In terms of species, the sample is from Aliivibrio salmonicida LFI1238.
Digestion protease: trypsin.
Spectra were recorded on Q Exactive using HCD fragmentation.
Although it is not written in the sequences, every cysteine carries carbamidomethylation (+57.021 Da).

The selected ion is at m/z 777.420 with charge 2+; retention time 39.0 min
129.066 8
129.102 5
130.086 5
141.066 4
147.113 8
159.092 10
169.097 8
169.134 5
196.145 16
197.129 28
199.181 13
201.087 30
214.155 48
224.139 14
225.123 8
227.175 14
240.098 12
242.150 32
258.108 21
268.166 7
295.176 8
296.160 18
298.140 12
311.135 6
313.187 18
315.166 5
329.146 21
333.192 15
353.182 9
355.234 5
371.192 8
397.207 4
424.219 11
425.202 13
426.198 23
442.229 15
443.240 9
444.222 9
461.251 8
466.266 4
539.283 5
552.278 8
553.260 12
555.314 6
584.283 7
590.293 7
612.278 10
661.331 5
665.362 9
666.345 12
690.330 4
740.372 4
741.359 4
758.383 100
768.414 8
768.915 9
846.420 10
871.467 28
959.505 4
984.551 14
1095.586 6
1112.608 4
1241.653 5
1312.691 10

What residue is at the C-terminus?
K, that is, lysine.

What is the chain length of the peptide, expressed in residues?
Peptide length = 13 residues.

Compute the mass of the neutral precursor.
1552.825 Da, calculated as (m/z − 1.00728) × 2.

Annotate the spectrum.
- y1, 147.113
- y2, 333.192
- y3, 461.251
- y4, 590.293
- y5, 661.331
- y6, 758.383
- y7, 871.467
- y8, 984.551
- y9, 1112.608
- y10, 1241.653
- y11, 1312.691
- b2, 242.150
- b3, 313.187
- b4, 442.229
- y1-H2O, 129.102
- y1-NH3, 130.086
- y3-H2O, 443.240
- y3-NH3, 444.222
- y6-H2O, 740.372
- y6-NH3, 741.359
- y9-NH3, 1095.586
- b2-H2O, 224.139
- b2-NH3, 225.123
- b3-H2O, 295.176
- b3-NH3, 296.160
- b4-H2O, 424.219
- b4-NH3, 425.202
- b5-H2O, 552.278
- b5-NH3, 553.260
- b6-H2O, 665.362
- b6-NH3, 666.345
- a2, 214.155
- parent-H2O^2, 768.414
- internal-PA, 169.097
- internal-LL-CO, 199.181
- internal-AE, 201.087
- internal-LL, 227.175
- internal-EQ-H2O, 240.098
- internal-EQ, 258.108
- internal-PAE, 298.140
- internal-AEQ-H2O, 311.135
- internal-AEQ, 329.146
- internal-EQL-H2O, 353.182
- internal-QLL, 355.234
- internal-EQL, 371.192
- internal-PAEQ, 426.198
- internal-PAEQW, 612.278
- imm. W, 159.092
- parent-H2O^2 13C, 768.915

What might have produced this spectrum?
1) QLAEQLLPAEQWK (secure)

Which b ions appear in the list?
b2, b3 and b4.

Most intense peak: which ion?
m/z 758.383 corresponds to y6, i.e. the last 6 residues (PAEQWK), charge 1+.

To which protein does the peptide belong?
Xanthine-guanine phosphoribosyltransferase (gpt, B6EIE9), residues 18 to 30.